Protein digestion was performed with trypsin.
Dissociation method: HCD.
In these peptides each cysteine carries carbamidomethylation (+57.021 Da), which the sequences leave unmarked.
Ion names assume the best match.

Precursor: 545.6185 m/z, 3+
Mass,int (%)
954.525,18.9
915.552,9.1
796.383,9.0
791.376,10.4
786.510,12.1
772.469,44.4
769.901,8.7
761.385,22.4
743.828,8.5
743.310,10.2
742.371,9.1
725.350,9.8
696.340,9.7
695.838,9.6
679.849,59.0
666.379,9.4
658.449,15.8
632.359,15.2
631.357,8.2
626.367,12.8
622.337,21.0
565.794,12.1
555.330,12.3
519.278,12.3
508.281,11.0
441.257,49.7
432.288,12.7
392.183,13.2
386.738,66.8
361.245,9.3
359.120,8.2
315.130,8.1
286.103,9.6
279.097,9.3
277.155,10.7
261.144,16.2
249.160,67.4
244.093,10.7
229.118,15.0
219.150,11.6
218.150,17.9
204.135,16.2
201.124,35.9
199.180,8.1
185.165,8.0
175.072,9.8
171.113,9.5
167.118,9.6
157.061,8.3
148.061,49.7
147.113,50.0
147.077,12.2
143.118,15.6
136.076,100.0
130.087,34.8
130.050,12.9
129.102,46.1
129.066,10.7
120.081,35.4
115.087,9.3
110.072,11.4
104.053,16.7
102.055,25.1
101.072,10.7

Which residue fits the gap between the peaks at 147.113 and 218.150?
The distance between the peaks is 71.037, which fits the residue mass of alanine (A), 71.037.

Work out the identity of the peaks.
101.07 -> imm. Q; 129.10 -> y1-H2O; 130.09 -> y1-NH3; 136.08 -> imm. Y; 147.11 -> y1; 201.12 -> y2-NH3; 218.15 -> y2; 229.12 -> int. DL; 244.09 -> int. DQ; 249.16 -> a2; 277.16 -> b2; 279.10 -> int. YD; 359.12 -> int. DQD; 386.74 -> y7++; 392.18 -> b3; 508.28 -> y9++; 565.79 -> y10++; 622.34 -> y11++; 626.37 -> int. PRSTLA; 679.85 -> y12++; 761.39 -> y13++; 772.47 -> y7

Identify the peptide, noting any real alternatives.
LYDLDQDPRSTLAK (99%)

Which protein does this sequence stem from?
Carbohydrate sulfotransferase 13 (CHST13, Q8NET6), residues 55 to 68.

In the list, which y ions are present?
y1, y2, y7, y9, y10, y11, y12 and y13.